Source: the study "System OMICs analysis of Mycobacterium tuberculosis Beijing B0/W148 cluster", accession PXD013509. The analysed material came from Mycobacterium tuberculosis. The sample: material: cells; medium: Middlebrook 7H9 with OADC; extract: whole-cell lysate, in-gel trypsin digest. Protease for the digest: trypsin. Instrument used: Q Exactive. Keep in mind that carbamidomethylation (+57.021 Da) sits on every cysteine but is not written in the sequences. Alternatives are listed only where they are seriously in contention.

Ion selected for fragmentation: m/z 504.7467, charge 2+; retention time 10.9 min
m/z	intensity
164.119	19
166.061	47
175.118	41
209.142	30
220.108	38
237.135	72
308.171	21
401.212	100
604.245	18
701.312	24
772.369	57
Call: VHAANDPER (prob. 0.99)
Backbone bonds with an ion: 4 of 8; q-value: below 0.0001; Neutral mass: 1007.479 Da
Peak identities:
- 401.212: y3
- 237.135: b2
- 772.369: y7
- 175.118: y1
- 209.142: a2
- 701.312: y6
- 308.171: b3